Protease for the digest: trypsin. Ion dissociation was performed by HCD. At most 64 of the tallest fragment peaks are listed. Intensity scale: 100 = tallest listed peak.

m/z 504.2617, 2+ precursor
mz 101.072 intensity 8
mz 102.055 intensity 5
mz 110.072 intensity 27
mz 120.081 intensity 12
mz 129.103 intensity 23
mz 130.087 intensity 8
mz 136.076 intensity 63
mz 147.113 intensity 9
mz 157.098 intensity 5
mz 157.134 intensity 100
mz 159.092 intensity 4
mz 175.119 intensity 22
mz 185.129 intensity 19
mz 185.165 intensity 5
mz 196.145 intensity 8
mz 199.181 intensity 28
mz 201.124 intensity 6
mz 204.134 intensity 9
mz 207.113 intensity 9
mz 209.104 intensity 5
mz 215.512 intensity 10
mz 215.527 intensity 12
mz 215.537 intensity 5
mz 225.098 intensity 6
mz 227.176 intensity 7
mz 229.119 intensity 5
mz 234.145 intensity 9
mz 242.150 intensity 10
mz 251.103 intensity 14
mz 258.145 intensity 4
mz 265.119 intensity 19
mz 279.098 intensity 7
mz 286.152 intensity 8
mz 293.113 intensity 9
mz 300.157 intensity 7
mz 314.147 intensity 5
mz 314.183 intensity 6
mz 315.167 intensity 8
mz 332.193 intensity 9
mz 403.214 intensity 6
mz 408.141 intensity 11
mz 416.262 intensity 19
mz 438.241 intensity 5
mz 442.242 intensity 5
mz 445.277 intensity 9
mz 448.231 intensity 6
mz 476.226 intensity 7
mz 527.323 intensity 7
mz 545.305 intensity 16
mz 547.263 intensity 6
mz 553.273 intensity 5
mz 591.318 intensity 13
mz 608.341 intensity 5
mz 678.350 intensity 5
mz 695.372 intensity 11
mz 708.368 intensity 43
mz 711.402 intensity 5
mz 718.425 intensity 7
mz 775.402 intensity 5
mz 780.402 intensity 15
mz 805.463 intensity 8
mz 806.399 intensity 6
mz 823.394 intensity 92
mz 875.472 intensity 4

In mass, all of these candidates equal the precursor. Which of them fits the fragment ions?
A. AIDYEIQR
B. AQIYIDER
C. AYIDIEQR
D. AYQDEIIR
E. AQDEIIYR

AIDYEIQR, candidate A. b and y ions matched: 7 for A, 1 for B, 2 for C, 1 for D and 1 for E.

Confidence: 0.99
Explained peaks:
Imm-Q 101.072
Imm-E 102.055
Imm-Y 136.076
a2+ 157.134
y1+ 175.119
b2+ 185.129
int(ID-CO) 201.124
int(ID) 229.119
int(IQ) 242.150
int(DY-CO) 251.103
int(YE-CO) 265.119
int(DY) 279.098
y2-NH3+ 286.152
int(YE) 293.113
b3+ 300.157
int(DYE) 408.141
y3+ 416.262
y4+ 545.305
y5+ 708.368
y6+ 823.394